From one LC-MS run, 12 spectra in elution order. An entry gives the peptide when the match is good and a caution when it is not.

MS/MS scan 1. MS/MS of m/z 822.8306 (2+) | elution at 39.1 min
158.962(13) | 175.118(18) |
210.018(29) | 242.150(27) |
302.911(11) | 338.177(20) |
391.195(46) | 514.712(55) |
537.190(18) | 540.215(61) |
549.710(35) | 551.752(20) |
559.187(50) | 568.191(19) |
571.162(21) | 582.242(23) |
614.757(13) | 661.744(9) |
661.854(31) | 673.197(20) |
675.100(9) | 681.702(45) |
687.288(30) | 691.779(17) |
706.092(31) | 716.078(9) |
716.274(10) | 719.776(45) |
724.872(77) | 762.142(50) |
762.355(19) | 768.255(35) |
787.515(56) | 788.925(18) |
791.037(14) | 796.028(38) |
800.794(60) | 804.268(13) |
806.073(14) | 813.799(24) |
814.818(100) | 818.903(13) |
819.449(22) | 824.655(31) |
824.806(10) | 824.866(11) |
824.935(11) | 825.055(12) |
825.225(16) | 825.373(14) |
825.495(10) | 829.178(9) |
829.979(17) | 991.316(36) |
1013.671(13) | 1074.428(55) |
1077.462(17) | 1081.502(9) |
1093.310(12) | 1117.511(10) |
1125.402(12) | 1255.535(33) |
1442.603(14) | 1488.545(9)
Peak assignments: -
ID: unidentified
Observed mass: 1643.647 Da

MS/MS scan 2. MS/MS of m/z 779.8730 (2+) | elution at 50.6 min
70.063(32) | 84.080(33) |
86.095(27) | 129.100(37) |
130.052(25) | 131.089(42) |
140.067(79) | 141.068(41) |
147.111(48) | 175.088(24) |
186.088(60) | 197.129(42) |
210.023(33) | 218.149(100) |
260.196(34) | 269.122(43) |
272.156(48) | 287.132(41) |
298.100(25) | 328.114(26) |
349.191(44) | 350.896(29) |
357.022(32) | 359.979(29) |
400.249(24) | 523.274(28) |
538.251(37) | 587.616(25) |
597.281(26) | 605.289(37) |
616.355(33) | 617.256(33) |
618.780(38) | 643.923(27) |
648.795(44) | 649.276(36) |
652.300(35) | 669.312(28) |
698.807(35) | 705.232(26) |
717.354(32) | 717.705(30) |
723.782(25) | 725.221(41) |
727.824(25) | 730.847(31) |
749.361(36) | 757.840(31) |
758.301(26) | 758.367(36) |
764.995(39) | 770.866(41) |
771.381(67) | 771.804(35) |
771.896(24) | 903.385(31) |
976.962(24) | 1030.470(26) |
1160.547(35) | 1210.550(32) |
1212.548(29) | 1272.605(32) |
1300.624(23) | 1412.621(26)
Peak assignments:
84.08  immonium K-NH3
86.10  immonium L/I
129.10  y1-H2O+
147.11  y1+
186.09  b2+
218.15  y2+
269.12  b3-H2O+
287.13  b3+
349.19  y3+
652.30  y6+
770.87  precursor-H2O++
1210.55  b12+
1272.61  y12+
1412.62  b14+
ID: GQTLEGTVVSTDMAK + a sodium ion in place of a proton (+21.982 Da) (site open)
Estimated confidence: 40%
Also possible: n/a
Observed mass: 1557.731 Da

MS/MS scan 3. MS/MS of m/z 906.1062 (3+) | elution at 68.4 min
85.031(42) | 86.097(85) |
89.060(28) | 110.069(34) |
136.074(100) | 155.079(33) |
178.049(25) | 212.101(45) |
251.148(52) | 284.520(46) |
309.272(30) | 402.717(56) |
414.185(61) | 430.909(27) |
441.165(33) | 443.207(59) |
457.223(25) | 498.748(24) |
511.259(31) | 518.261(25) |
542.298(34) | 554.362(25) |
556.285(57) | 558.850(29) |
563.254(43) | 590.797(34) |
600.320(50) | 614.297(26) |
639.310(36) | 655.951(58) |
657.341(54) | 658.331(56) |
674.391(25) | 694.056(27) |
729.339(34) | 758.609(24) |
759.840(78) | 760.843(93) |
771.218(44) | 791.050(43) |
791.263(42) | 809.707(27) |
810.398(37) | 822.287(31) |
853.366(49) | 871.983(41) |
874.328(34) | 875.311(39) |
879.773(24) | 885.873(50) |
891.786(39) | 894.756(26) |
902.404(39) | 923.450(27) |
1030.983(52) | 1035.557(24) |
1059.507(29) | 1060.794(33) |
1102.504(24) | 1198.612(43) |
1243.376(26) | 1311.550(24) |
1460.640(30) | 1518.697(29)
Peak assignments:
86.10  immonium L/I
110.07  immonium H
136.07  immonium Y
212.10  int(PGG)
443.21  b4+
542.30  int(PPAIY)
556.29  b5+
590.80  b11-H2O++
639.31  b6-H2O+
657.34  b6+
759.84  y14++
1035.56  b10+
1198.61  b11+
1518.70  y14+
ID: SAFHLTPPAIYPGGSSAYDK(carb)HAEEK
Estimated confidence: 20%
Also possible: SAFHLTPPAIYPGGSSAYDKHAEEK(carb), 15%
Observed mass: 2715.297 Da

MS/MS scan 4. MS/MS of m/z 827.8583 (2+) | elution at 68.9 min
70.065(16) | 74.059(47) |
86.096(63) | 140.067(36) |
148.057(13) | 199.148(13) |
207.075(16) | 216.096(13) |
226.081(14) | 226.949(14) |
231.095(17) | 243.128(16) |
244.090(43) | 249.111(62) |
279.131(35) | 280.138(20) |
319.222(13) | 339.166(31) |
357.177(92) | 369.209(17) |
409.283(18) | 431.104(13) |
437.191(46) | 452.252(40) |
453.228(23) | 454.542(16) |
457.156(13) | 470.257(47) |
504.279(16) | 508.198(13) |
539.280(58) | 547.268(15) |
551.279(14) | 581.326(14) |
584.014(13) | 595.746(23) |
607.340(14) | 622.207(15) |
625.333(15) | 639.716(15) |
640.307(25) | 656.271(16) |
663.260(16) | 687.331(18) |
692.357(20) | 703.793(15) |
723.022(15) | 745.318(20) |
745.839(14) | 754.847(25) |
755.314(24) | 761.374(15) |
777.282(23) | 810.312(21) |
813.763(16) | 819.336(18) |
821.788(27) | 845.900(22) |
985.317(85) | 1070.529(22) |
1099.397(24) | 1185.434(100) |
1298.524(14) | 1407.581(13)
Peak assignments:
70.07  immonium P
74.06  immonium T
86.10  immonium L/I
148.06  y1+
216.10  a2+
226.08  b2-H2O+
231.10  y2-H2O+
244.09  b2+
249.11  y2+
339.17  b3-H2O+
357.18  b3+
452.25  b4-H2O+
453.23  b4-NH3+
470.26  b4+
539.28  b5-H2O+
622.21  y5+
819.34  precursor-NH3++
985.32  y8+
1185.43  y10+
1298.52  y11+
ID: ENLISLPDEDEETE + a sodium ion in place of a proton (+21.982 Da) (site open)
Estimated confidence: 40%
Also possible: n/a
Observed mass: 1653.702 Da

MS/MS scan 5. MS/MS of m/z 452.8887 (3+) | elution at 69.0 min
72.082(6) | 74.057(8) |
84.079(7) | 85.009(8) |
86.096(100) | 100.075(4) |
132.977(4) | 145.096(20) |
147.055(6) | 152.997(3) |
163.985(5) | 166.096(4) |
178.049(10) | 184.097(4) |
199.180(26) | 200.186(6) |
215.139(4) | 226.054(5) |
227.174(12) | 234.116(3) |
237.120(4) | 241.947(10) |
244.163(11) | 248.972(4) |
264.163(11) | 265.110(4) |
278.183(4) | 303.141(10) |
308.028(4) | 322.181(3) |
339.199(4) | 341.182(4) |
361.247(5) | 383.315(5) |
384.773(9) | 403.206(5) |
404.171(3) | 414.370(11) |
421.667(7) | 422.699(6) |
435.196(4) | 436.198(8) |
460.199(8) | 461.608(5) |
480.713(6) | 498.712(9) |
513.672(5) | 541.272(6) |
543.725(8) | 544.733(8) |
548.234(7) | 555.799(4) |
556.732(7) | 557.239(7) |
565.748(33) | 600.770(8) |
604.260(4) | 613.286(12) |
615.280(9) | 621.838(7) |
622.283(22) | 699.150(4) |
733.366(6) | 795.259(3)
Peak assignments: -
ID: no confident match
Observed mass: 1355.644 Da

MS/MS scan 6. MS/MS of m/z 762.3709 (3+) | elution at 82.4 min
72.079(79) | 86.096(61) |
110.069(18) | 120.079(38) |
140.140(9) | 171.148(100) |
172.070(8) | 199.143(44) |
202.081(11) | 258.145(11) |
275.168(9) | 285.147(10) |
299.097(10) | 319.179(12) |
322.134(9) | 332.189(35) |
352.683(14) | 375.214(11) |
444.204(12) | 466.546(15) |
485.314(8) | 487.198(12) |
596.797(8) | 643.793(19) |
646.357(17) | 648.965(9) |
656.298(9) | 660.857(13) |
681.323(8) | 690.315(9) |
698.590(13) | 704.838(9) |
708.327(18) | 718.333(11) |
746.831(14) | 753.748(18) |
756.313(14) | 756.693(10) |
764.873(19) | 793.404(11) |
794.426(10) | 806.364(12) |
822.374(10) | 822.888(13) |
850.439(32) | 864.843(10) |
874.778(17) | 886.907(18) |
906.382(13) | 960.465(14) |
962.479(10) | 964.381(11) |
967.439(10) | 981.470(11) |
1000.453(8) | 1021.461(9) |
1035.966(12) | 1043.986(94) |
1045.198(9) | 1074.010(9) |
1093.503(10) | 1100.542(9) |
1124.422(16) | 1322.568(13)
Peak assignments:
72.08  immonium V
86.10  immonium L/I
120.08  immonium F
171.15  a2+
199.14  b2+
202.08  int(SN)
258.15  y2-NH3+
275.17  y2+
332.19  y3+
444.20  int(SNLE)
487.20  int(EDIE)
643.79  y13++
646.36  y7+
708.33  y14++
756.69  precursor-NH3+++
764.87  y15++
822.37  y16++
850.44  y9+
886.91  y17++
981.47  b9-H2O+
1000.45  y19++
1043.99  y20++
1093.50  y21++
1100.54  y11+
1322.57  b12+
ID: VVSNLEDIEADDLGFAGSVGQK and a sodium ion in place of a proton (+21.982 Da), position not fixed by the fragments
Estimated confidence: 90%
Also possible: n/a
Observed mass: 2284.091 Da

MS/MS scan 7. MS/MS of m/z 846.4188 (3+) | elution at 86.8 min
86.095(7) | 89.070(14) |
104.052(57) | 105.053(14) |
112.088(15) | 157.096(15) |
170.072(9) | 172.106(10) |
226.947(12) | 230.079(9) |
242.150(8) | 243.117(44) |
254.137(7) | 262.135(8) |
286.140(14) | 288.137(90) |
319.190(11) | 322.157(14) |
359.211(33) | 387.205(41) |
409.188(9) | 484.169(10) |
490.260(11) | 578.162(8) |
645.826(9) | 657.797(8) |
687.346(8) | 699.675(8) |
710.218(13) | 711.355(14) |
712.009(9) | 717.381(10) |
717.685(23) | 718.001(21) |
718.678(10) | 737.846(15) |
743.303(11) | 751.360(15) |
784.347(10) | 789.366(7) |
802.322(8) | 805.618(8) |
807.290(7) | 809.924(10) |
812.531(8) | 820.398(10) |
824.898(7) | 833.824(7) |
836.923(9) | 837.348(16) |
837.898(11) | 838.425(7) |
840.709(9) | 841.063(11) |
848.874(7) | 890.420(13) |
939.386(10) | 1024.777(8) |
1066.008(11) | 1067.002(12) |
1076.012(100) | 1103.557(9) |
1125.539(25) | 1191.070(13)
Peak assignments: -
ID: no peptide assigned
Observed mass: 2536.235 Da

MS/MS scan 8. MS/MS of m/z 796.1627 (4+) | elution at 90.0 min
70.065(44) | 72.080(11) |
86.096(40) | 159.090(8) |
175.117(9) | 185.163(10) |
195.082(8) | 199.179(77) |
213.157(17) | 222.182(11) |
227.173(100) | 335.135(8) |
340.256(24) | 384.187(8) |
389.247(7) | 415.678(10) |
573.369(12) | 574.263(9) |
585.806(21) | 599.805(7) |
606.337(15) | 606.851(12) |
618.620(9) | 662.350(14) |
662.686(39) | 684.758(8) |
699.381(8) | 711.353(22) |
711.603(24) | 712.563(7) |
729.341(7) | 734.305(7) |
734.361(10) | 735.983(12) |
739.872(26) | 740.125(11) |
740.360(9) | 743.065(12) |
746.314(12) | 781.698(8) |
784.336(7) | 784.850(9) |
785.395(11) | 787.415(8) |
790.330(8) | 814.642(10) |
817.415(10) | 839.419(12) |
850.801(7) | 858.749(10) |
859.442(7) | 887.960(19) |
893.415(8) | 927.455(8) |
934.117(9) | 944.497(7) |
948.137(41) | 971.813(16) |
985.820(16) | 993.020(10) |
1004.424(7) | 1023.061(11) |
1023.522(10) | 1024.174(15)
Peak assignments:
70.07  immonium P
86.10  immonium L/I
159.09  immonium W
175.12  y1+
199.18  a2+
227.17  b2+
340.26  b3+
389.25  y3+
573.37  y5+
606.34  y10++
662.35  y17+++
711.35  y24++++
711.60  y24++++ M+1
859.44  y14++
887.96  y15++
944.50  y16++
948.14  y24+++
985.82  y25+++
993.02  y17++
1023.52  y26+++
ID: ILLPETWQGHPLGLDYDQERPQIATLR plus a sodium ion in place of a proton (+21.982 Da), site not determined
Estimated confidence: 40%
Also possible: n/a
Observed mass: 3180.622 Da

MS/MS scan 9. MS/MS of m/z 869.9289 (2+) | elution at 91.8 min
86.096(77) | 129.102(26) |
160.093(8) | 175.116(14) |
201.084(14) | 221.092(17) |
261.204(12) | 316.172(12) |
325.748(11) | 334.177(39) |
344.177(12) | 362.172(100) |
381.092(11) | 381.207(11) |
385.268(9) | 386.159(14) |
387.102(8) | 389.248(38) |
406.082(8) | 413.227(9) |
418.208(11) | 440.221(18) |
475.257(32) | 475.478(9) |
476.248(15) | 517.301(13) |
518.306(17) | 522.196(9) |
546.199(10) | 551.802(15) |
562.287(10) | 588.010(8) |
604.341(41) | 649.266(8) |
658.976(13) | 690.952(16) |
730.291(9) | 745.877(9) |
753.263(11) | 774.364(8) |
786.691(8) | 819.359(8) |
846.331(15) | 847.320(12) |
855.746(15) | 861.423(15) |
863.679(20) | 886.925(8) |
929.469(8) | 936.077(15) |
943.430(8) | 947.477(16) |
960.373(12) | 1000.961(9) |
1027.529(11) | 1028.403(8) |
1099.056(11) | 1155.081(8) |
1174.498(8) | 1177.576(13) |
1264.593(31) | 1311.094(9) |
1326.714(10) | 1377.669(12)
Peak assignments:
86.10  immonium L/I
175.12  y1+
221.09  a2+
334.18  a3+
362.17  b3+
389.25  y3+
475.26  b4+
517.30  y4+
562.29  b5+
604.34  y5+
745.88  y13++
774.36  b7-H2O+
861.42  precursor-NH3++
929.47  y8-H2O+
947.48  y8+
1177.58  y10+
1264.59  y11+
1377.67  y12+
ID: (fo)-YGILSTEDDISQTLR
Estimated confidence: 75%
Also possible: n/a
Observed mass: 1737.843 Da

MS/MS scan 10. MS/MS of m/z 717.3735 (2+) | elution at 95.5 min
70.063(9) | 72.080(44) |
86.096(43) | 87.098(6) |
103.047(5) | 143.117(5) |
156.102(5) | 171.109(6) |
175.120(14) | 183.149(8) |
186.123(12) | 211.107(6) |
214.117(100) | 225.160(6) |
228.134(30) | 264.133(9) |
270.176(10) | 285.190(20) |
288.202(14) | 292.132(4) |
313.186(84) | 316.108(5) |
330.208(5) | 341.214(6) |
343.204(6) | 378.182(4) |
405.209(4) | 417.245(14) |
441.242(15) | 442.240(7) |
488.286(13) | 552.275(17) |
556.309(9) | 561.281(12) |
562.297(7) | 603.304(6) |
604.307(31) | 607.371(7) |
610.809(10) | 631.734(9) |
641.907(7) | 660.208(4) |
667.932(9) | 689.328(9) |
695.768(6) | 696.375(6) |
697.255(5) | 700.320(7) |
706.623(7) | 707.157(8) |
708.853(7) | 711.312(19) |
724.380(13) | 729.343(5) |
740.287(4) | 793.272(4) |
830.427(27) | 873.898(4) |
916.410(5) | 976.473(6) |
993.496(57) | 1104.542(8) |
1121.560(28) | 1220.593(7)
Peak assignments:
72.08  immonium V
86.10  immonium L/I
87.10  immonium L/I M+1
175.12  y1+
186.12  a2+
214.12  b2+
228.13  int(VQ)
285.19  a3+
288.20  y2+
313.19  b3+
341.21  int(LVQ)
405.21  int(QYL)
417.25  y3+
441.24  b4+
488.29  y4+
552.28  y9-H2O++
561.28  y9++
603.30  y5+
604.31  b5+
610.81  y10++
700.32  y6-NH3+
708.85  precursor-NH3++
830.43  y7+
976.47  y8-NH3+
993.50  y8+
1104.54  y9-NH3+
1121.56  y9+
ID: (carb)-GLVQYLNDAELR
Estimated confidence: 90%
Also possible: n/a
Theoretical neutral mass: 1432.7310 Da
Precursor mass error: +1.0 ppm
Taxon: Haloferax mediterranei
Observed mass: 1432.732 Da

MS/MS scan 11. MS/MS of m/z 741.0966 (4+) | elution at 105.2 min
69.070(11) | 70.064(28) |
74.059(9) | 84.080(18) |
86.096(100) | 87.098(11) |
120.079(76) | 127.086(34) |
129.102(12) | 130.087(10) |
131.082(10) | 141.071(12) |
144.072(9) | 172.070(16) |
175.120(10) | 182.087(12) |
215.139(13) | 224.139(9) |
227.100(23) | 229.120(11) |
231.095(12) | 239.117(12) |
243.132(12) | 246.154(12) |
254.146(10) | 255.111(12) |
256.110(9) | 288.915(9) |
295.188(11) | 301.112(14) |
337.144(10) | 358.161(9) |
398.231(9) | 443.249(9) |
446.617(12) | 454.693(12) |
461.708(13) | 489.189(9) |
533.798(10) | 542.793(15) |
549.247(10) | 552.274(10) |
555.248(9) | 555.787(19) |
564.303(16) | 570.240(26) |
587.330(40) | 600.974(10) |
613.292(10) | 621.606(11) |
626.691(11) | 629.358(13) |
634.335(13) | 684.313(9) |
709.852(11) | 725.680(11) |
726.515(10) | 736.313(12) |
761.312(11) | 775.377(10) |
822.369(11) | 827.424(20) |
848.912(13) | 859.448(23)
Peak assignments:
70.06  immonium P
74.06  immonium T
86.10  immonium L/I
87.10  immonium L/I M+1
120.08  immonium F
172.07  b2+
175.12  y1+
246.15  y2+
301.11  b3+
358.16  int(IED)
443.25  int(TEVI)
555.79  y10-NH3++
564.30  y10++
570.24  int(PELDD)
587.33  y5+
613.29  y11-NH3++
761.31  b7+
848.91  y15++
859.45  y8+
ID: GNEMTEVIEDFPELDDPK(carb)TGNPLMAR
Estimated confidence: 35%
Also possible: n/a
Observed mass: 2960.357 Da

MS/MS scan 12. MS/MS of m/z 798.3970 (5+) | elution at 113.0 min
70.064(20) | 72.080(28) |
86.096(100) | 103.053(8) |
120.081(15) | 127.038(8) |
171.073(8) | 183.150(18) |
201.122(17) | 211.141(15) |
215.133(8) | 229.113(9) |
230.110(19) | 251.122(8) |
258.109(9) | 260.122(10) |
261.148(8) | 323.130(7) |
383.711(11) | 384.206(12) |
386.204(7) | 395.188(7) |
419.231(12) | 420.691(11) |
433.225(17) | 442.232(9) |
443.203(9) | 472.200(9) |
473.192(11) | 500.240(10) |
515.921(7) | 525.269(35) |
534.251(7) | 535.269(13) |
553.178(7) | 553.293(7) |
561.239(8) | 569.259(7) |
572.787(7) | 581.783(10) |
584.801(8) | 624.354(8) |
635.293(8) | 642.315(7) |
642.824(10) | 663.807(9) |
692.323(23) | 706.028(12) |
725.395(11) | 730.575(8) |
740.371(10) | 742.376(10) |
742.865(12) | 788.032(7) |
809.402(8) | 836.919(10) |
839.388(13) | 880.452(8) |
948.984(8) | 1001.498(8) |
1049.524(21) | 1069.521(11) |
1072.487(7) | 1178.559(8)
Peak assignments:
70.06  immonium P
72.08  immonium V
86.10  immonium L/I
120.08  immonium F
201.12  int(IS)
258.11  int(AAD)
260.12  int(TSA)
419.23  int(LFGT)
433.23  b9-H2O++
442.23  b9++
525.27  y9++
534.25  y4+
535.27  b11++
584.80  b12++
624.35  b6+
635.29  y5+
642.32  b13++
692.32  y6+
725.40  b7+
742.38  b15++
839.39  y7+
1049.52  y9+
1069.52  b11+
1178.56  y10+
ID: ARPEGLTSAADVDISPLSDVLDDEGATIEPLFGTTEER selected as M+1
Estimated confidence: 90%
Also possible: n/a
Theoretical neutral mass: 3985.9280 Da
Observed mass: 3986.949 Da (M+1 peak)

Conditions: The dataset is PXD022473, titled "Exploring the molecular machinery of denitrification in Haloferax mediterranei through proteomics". The specimen is from Haloferax mediterranei ATCC 33500. Sample conditions: strain: R-4 (ATCC 33500); material: membrane fraction (detergent micelles); genotype: wild type; treatment: anaerobic with 50 mM nitrate (denitrifying); time: 6 days anaerobic incubation; medium: 20% salt water with 0.5% yeast extract; extract: Triton X-100 solubilised membrane proteins; method: reversed-phase peptide LC, positive ESI QTOF, Auto MS/MS. Digestion enzyme: trypsin. How were the ions fragmented? By CID.